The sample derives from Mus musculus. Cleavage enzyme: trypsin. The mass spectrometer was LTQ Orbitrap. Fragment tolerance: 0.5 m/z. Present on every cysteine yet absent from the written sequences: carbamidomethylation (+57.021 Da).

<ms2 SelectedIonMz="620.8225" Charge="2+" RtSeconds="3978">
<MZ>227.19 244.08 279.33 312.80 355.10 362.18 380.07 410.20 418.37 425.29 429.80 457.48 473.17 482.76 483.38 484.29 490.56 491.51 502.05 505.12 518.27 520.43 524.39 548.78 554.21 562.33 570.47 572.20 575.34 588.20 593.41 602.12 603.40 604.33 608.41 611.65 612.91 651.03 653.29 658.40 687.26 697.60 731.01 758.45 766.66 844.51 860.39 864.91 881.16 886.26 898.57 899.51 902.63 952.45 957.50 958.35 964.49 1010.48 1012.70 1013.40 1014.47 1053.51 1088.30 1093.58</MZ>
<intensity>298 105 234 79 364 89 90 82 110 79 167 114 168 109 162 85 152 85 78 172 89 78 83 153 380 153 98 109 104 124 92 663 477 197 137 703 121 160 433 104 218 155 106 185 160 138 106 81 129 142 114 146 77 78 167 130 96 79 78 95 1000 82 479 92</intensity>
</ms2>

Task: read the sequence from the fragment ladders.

In neutral form, the 2+ precursor at m/z 620.8225 has a mass of 1239.630 Da.

y series, read from the C-terminus, beginning at water plus a proton (19.018):
y(n) 355.10: +336.08 = a gap (residues unknown)
y(n) 483.38: +128.28 = K/Q
y(n) 554.21: +70.83 = A
y(n) 653.29: +99.08 = V
y(n) 899.51: +246.22 = a gap, perhaps D + M, or F + V, or M(+15.99) + V
y(n) 1014.47: +114.96 = D
From: last y ion; to: whole peptide (MH+); difference: 226.17 = a gap, perhaps E + P, or L/I + L/I

b series from the N-terminal end, starting value H+ (1.007):
b2 227.19: +226.18 = a gap, perhaps E + P, or L/I + L/I
b(n) 588.20: +361.01 = a gap (residues unknown)
b(n) 687.26: +99.06 = V
b(n) 758.45: +71.19 = A
b(n) 886.26: +127.81 = K/Q
b(n) 957.50: +71.24 = A
b(n) 1088.30: +130.80 = M
Gap from the last b ion to MH+ - H2O: 134.33 = a gap (residues unknown)

These singly charged ions give only part of the sequence: [226.18]D[246.22]VA(K/Q)AM[134.33].

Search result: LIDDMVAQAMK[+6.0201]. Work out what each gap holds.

Gap 226.18 -> LI (226.168)
Gap 246.22 -> DM (246.067)
Gap 134.33 -> K[+6.0201] (134.115)
Total: 1239.630 Da calculated, 1239.630 Da from the precursor.

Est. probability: 99%
Peak identities:
b(2): 227.19
y(3): 355.10
y(4): 483.38
y(5): 554.21
b(5): 588.20
prec-H2O(2+): 611.65
y(6): 653.29
b(6): 687.26
b(7): 758.45
b(8): 886.26
y(8): 899.51
b(9): 957.50
b(9) 13C: 958.35
y(9): 1014.47
b(10): 1088.30